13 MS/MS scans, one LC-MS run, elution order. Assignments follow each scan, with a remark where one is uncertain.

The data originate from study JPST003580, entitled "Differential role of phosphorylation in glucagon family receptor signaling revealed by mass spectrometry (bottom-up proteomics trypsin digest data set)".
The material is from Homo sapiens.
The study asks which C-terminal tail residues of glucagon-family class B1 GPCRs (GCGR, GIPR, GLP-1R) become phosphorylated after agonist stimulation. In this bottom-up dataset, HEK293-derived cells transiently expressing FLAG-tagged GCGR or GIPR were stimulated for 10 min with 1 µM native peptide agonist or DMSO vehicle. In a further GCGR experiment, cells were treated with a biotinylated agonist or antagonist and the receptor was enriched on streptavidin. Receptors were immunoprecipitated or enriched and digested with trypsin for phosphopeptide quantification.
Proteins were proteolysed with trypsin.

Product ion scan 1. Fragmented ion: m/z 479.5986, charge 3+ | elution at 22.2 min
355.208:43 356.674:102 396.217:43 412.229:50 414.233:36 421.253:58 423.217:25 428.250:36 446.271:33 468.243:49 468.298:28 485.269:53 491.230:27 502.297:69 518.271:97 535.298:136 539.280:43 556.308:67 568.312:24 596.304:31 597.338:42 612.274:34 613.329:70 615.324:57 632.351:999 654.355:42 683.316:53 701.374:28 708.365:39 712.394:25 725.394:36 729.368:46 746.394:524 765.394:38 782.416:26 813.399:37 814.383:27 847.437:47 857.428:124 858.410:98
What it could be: none found

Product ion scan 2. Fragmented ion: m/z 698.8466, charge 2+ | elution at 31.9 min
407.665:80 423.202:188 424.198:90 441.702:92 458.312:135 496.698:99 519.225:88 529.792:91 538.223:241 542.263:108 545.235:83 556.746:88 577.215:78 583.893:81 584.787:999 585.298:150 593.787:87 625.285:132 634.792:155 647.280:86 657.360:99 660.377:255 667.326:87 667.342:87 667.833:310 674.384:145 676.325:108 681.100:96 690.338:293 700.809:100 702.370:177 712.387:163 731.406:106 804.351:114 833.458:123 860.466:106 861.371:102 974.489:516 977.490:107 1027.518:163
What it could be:
1) DLH(cam)DANTDLIGR	about even, 40%
2) anything else	about even, 60%
Interpreted peaks: y10++ (584.787), y9 (974.489), parent-NH3++ (690.338), b4 (538.223), b3 (423.202), y6 (674.384), y4 (458.312), y6-NH3 (657.360)

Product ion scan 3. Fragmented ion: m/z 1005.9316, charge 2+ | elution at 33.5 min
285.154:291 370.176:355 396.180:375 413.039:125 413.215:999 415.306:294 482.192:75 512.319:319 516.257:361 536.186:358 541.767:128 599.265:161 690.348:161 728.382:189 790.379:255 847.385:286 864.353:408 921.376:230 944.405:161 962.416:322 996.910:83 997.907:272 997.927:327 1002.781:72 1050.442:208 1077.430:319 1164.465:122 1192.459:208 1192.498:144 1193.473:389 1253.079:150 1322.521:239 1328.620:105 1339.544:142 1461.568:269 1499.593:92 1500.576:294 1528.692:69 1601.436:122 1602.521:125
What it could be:
1) (cam)-LNQVC(cam)FDDDGTSSPQDR	more likely than not, 70%
2) anything else	less likely, 30%
Interpreted peaks: b3 (413.215), y9 (962.416), y10 (1077.430), b2 (285.154), y8 (847.385), y7 (790.379), b11 (1322.521), y11 (1192.459), y9-H2O (944.405), y12 (1339.544), b9 (1164.465), y13 (1499.593), parent-H2O++ (996.910)

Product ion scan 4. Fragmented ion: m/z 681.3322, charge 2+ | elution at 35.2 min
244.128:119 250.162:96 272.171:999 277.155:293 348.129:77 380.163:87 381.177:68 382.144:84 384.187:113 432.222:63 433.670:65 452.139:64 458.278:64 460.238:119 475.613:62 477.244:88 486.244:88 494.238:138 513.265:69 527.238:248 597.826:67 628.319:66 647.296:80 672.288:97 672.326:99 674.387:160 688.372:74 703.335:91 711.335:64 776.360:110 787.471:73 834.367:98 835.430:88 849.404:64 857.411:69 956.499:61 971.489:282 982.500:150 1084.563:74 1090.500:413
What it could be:
1) (cam)-ANHFFTVTDPR	less likely, 20%
2) ANH(cam)FFTVTDPR	less likely, 15%
3) anything else	more likely than not, 65%
Localization is not certain.
Interpreted peaks under the best match: y2 (272.171), b9 (1090.500), b4 (527.238), y8 (982.500), parent-H2O++ (672.326), y7 (835.430), b3 (380.163), y6 (688.372), b7-NH3 (857.411)

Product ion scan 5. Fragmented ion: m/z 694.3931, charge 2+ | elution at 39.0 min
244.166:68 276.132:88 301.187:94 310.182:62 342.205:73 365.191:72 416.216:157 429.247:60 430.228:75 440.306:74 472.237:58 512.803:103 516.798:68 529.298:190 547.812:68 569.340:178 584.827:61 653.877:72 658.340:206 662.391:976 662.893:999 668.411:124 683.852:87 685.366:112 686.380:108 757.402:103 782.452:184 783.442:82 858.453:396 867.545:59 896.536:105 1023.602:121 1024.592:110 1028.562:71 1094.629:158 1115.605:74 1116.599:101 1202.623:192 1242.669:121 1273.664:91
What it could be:
1) (cam)-LRLEVNLQAM(ox)K	about even, 60%
2) anything else	about even, 40%
Interpreted peaks: parent-CH4SO++ iso1 (662.893), parent-CH4SO++ (662.391), b6 (782.452), b4 (569.340), b9 (1094.629), b5 (668.411), b8 (1023.602), y3-CH4SO (301.187), b3 (440.306), y3 (365.191), b9++ (547.812), b2-NH3 (310.182), y4-CH4SO (429.247)

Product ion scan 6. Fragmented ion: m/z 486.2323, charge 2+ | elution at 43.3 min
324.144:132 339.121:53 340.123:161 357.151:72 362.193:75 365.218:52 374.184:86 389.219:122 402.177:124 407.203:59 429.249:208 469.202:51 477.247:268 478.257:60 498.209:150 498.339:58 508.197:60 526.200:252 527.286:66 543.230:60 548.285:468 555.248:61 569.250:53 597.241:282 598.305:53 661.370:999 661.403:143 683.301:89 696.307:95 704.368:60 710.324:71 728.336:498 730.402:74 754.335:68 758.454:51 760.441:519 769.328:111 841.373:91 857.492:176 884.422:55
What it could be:
1) SGVSDHWAL	more likely than not, 75%
2) anything else	less likely, 25%
Interpreted peaks: y6 (728.336), y3 (389.219), b7 (769.328), y6-H2O (710.324), y8 (884.422)

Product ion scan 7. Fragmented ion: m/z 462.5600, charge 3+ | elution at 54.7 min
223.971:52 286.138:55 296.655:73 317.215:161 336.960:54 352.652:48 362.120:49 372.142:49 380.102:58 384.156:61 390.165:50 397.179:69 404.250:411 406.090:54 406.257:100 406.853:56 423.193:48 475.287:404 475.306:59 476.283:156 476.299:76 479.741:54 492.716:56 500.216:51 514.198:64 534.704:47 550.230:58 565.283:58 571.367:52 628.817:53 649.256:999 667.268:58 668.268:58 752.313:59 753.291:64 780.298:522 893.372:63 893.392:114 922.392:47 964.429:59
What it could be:
1) EDLH(cam)DMLASLGK	less likely, 20%
2) (cam)-EDLHDMLASLGK	less likely, 10%
3) ED(cam)LHDMLASLGK	less likely, 5%
4) anything else	more likely than not, 65%
Localization is not certain.
Interpreted peaks under the best match: b5-H2O (649.256), b6-H2O (780.298), y4 (404.250), y5 (475.287), y3 (317.215), b7-H2O (893.372), b5 (667.268), y11++ (628.817)

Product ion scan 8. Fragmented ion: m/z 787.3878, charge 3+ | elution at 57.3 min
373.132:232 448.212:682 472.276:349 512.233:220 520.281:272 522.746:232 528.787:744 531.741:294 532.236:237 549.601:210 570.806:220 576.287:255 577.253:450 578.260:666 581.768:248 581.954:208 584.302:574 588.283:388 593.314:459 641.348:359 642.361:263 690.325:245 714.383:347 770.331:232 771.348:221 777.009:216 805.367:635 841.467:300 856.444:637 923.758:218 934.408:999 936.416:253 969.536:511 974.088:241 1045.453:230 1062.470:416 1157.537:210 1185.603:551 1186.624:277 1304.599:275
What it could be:
1) IRELESQISELQEDLESE(cam)R	more likely than not, 70%
2) anything else	less likely, 30%
Interpreted peaks: y7 (934.408), b9++ (528.787), y3 (448.212), b7 (856.444), y6 (805.367), b10-H2O++ (584.302), b10 (1185.603), b8 (969.536), b10++ (593.314), y4 (577.253), y8 (1062.470), y9++ (588.283), b11-NH3++ (641.348), y8++ (531.741), y10 (1304.599), b9-NH3++ (520.281), QED internal (373.132), y8-NH3 (1045.453), y9-H2O (1157.537)

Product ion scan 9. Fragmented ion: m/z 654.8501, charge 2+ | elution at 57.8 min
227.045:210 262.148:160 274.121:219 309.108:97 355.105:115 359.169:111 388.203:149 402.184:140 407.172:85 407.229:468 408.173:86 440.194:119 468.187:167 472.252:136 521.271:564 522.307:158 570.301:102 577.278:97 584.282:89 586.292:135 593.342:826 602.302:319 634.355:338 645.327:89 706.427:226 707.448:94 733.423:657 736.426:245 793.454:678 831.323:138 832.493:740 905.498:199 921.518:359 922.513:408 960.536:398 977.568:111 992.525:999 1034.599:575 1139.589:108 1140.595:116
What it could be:
1) LC(cam)LQSIAFISR picked at isotope +1	highly likely, 90%
Mods: carbamidomethylation on C2; Elemental formula: C58H98N16O16S; Bond coverage: 7 of 10; Source protein: Transmembrane protein 33 (TMEM33, P57088)
Interpreted peaks: y5 (593.342), y7 (793.454), y9 (1034.599), y8 (921.518), b5 (602.302), y6 (706.427), b2 (274.121), y2 (262.148), y4 (522.307), C(cam)LQ internal (402.184), b5-H2O (584.282)

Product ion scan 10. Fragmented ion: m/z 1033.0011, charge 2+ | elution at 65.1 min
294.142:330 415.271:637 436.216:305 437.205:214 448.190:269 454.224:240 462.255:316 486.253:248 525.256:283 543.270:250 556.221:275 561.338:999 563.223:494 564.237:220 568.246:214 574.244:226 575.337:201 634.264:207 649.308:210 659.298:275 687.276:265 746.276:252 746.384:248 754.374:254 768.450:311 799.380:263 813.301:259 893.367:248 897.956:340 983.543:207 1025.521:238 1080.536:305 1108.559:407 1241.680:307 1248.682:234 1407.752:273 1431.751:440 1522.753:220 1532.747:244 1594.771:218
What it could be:
1) (cam)-GWFDAEGQALDGVSISDLK	about even, 40%
2) anything else	about even, 60%
Interpreted peaks: b4 (563.223), y14 (1431.751), y4 (462.255), b3 (448.190), b5 (634.264), y5 (575.337)

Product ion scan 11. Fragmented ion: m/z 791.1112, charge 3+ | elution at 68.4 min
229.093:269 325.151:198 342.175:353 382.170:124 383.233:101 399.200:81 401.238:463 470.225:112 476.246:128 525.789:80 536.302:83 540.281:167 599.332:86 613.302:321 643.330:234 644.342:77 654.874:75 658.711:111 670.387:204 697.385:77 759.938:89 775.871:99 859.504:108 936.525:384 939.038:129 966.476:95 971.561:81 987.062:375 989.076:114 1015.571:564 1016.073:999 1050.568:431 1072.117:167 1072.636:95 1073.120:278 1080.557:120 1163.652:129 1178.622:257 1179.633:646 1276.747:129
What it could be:
1) NNLGPSASLQLLLNPLLHGSAGGK	highly likely, 90%
Mods: none; Elemental formula: C104H175N31O32; Error: +4.1 ppm; Bond coverage: 10 of 23; Source protein: Ribonucleoprotein PTB-binding 1 (RAVER1, Q8IY67)
Interpreted peaks: y21++ iso1 (1016.073), y21++ (1015.571), y11 (1050.568), y10 (936.525), y20++ (987.062), b3 (342.175), y7 (613.302), b2 (229.093), b3-NH3 (325.151), y22++ (1072.117), y12 (1163.652), y13 (1276.747), y6 (476.246), b4-NH3 (382.170), y17++ (859.504), b4 (399.200), y11++ (525.789)

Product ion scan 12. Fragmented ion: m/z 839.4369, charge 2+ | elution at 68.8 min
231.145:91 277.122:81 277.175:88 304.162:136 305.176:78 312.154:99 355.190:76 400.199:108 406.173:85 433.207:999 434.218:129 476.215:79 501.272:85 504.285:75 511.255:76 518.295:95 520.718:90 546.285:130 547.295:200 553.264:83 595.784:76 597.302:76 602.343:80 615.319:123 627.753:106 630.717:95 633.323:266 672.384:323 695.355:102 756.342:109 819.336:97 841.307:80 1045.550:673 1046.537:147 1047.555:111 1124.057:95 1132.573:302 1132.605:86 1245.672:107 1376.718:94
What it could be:
1) (cam)-VFEISPFEPWITR	about even, 40%
2) anything else	about even, 60%
Interpreted peaks: b3 (433.207), y8 (1045.550), y5 (672.384), y9 (1132.573), b5 (633.323), b2 (304.162), b4 (546.285), b5-H2O (615.319), y10 (1245.672), a4 (518.295)

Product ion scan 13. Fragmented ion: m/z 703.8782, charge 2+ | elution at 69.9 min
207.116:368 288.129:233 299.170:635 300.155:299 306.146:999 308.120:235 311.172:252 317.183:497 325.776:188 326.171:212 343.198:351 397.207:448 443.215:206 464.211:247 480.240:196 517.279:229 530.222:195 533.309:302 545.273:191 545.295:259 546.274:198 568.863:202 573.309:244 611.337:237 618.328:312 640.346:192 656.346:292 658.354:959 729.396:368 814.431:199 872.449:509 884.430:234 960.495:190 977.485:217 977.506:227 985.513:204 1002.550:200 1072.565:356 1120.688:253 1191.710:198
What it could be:
1) SFAVGTLAETIQGL	highly likely, 90%
Mods: none; Elemental formula: C63H103N15O21; Error: -2.4 ppm; Bond coverage: 4 of 13; Source protein: Importin-4 (IPO4, Q8TEX9)
Interpreted peaks: b3 (306.146), b7-H2O (658.354), y3-H2O (299.170), y3 (317.183), a2 (207.116), b8-H2O (729.396), b11-H2O (1072.565), TIQ internal (343.198), y3-NH3 (300.155), b3-H2O (288.129), b10 (977.485), y10-NH3 (985.513), y10 (1002.550), b6-H2O (545.273)